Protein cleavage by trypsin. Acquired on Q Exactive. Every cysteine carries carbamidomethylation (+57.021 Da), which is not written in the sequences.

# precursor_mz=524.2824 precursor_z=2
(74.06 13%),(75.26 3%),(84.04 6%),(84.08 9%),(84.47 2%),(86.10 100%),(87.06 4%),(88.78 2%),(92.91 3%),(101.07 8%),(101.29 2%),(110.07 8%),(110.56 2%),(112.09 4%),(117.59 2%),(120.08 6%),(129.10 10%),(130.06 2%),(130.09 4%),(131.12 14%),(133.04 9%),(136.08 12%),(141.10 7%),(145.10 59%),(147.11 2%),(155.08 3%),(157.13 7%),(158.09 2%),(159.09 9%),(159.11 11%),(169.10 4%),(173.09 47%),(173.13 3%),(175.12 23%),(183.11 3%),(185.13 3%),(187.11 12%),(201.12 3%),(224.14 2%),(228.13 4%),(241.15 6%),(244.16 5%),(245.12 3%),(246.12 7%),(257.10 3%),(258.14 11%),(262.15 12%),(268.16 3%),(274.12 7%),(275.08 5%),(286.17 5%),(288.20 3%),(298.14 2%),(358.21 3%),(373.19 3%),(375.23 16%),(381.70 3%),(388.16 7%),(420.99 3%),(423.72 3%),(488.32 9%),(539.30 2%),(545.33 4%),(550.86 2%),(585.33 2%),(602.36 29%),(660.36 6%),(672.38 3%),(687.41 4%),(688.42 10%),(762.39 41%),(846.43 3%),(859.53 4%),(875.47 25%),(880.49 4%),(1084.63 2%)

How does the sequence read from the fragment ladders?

From precursor m/z 524.2824 and charge 2+, the neutral mass comes to 1046.550 Da.

The y series goes from the C-terminus, and its starting value is water plus a proton (19.018):
y1 175.12: +156.10 = R
y2 262.15: +87.03 = S
y3 375.23: +113.08 = L/I
y4 488.32: +113.09 = L/I
y5 602.36: +114.04 = N
y6 762.39: +160.03 = C(+57.02)
y7 875.47: +113.08 = L/I
From the end of the y ladder to the whole peptide (MH+): 172.09 = a gap that may be A + T (this step gives no order)

b ladder, starting at 1.007 for a proton, read from the N-terminus:
b2 173.09: +172.08 = a gap that may be A + T (this step gives no order)
b3 286.17: +113.08 = L/I

Sequence with mass gaps: [172.08]LCNLLSR. I and L are not distinguished.

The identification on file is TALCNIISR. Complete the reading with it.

TA weighs 172.085, for the gap of 172.08.
Whole peptide: calculated 1046.554 Da, measured 1046.550.

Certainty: high
Peaks accounted for:
74.06,a1
86.10,Imm-L/I
87.06,Imm-N
112.09,Imm-R-NH3
133.04,Imm-C(cam)
145.10,a2
155.08,b2-H2O
157.13,int AL-CO
158.09,y1-NH3
173.09,b2
173.13,int IS-CO
175.12,y1
183.11,int IS-H2O
185.13,int AL
201.12,int IS
228.13,int NI
245.12,y2-NH3
246.12,int LC-CO
262.15,y2
268.16,b3-H2O
274.12,int LC
275.08,int CN
286.17,b3
358.21,y3-NH3
373.19,y6-NH3^2
375.23,y3
381.70,y6^2
388.16,int LCN
488.32,y4
585.33,y5-NH3
602.36,y5
762.39,y6
875.47,y7